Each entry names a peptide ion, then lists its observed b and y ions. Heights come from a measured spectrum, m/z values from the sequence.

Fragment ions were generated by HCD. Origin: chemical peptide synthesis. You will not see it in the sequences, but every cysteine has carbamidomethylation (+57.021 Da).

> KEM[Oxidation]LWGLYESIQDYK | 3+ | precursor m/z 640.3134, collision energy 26
[
147.113;80 y1
310.176;200 y2
333.676;10 y5(2+)
377.193;20 y6(2+)
381.186;70 b6(2+)
405.180;20 b3
425.203;160 y3
437.728;60 b7(2+)
441.714;10 y7(2+)
518.264;90 b4
519.260;50 b8(2+)
523.245;150 y8(2+)
553.262;260 y4
583.781;20 b9(2+)
627.297;20 b10(2+)
666.346;190 y5
704.344;110 b5
753.378;849 y6
761.365;579 b6
874.449;999 b7
882.420;659 y7
1037.512;190 b8
1045.484;380 y8
1158.568;20 y9
1166.555;20 b9
1215.589;50 y10
1253.587;20 b10
]

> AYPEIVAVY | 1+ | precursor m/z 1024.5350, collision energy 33
[
182.081;50 y1
235.108;190 b2
281.150;140 y2
332.160;150 b3
352.187;80 y3
451.255;20 y4
461.203;929 b4
564.339;50 y5
574.287;999 b5
673.356;869 b6
744.393;569 b7
790.435;90 y7
843.461;90 b8
]

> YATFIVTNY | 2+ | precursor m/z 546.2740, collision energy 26
[
182.081;999 y1
235.108;130 b2
296.124;290 y2
336.155;70 b3
397.172;230 y3
483.224;80 b4
496.240;140 y4
596.308;230 b5
695.376;140 b6
]

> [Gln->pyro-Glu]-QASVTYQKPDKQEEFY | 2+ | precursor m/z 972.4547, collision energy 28
[
182.081;160 y1
329.150;310 y2
369.177;400 b4
470.225;859 b5
633.288;190 b6
737.846;190 y11(2+)
743.862;210 b13(2+)
788.370;160 y12(2+)
808.384;659 b14(2+)
843.388;170 y6
881.918;360 b15(2+)
958.415;160 y7
1055.468;999 y8
1101.521;260 b10
1183.563;410 y9
1474.685;170 y11
]

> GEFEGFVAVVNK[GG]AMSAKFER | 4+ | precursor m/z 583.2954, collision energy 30
[
175.119;90 y1
187.071;380 b2
304.162;130 y2
334.140;270 b3
451.230;60 y3
465.578;70 y11(3+)
498.601;50 y12(3+)
522.280;70 y13(3+)
555.303;110 y14(3+)
579.325;40 y4
591.308;110 y9(2+)
604.326;30 y15(3+)
623.333;120 y16(3+)
648.330;440 y10(2+)
650.362;30 y5
666.347;30 y17(3+)
697.864;699 y11(2+)
715.370;60 y18(3+)
737.394;110 y6
747.398;609 y12(2+)
782.917;999 y13(2+)
832.451;470 y14(2+)
868.435;90 y7
905.985;50 y15(2+)
934.496;400 y16(2+)
939.472;110 y8
940.472;50 b17(2+)
999.017;40 y17(2+)
1295.652;40 y10
1394.721;20 y11
]

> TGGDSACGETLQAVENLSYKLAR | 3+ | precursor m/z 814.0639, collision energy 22
[
159.076;110 b2
175.119;20 y1
216.098;90 b3
246.156;10 y2
331.125;380 b4
359.240;20 y3
369.219;20 y6(2+)
418.157;180 b5
482.782;40 y8(2+)
487.335;10 y4
489.194;260 b6
547.304;50 y9(2+)
596.838;40 y10(2+)
632.356;50 y11(2+)
649.225;120 b7
650.398;20 y5
696.386;70 y12(2+)
737.430;60 y6
752.928;70 y13(2+)
803.452;200 y14(2+)
835.289;50 b9
867.973;90 y15(2+)
896.484;619 y16(2+)
936.336;20 b10
964.557;40 y8
976.499;999 y17(2+)
1012.018;400 y18(2+)
1049.420;10 b11
1055.533;360 y19(2+)
1093.600;30 y9
1113.047;80 y20(2+)
1141.558;120 y21(2+)
1170.068;40 y22(2+)
1177.479;10 b12
1192.668;20 y10
1248.516;20 b13
]

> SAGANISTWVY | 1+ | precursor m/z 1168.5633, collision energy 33
[
216.098;120 b3
287.135;150 b4
401.178;569 b5
514.262;999 b6
601.294;230 b7
702.342;170 b8
888.421;110 b9
]

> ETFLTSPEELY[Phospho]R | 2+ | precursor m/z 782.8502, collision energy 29
[
175.119;40 y1
231.098;80 b2
378.166;270 b3
418.149;40 y2
443.689;120 y6(2+)
487.205;40 y7(2+)
491.250;60 b4
531.233;70 y3
537.729;20 y8(2+)
592.298;50 b5
660.275;50 y4
679.330;20 b6
789.318;50 y5
886.371;919 y6
973.403;839 y7
1074.450;999 y8
1187.534;200 y9
1334.603;60 y10
]

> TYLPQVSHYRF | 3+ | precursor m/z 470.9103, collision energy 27
[
166.086;80 y1
265.118;250 b2
322.187;10 y2
378.202;20 b3
468.738;50 y7(2+)
485.251;30 y3
517.264;999 y8(2+)
573.806;410 y9(2+)
655.338;30 y10(2+)
709.342;150 y5
808.410;150 y6
936.469;70 y7
1033.521;40 y8
]

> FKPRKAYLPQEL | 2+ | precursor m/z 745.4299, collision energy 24
[
132.102;10 y1
261.145;20 y2
276.171;170 b2
389.203;30 y3
486.256;969 y4
502.806;30 b8(2+)
529.325;20 b4
551.332;80 b9(2+)
599.340;160 y5
607.848;290 y10(2+)
615.361;440 b10(2+)
657.419;30 b5
679.883;899 b11(2+)
728.457;70 b6
762.403;30 y6
891.520;130 b7
1004.604;999 b8
1101.657;20 b9
1214.689;290 y10
1229.715;50 b10
]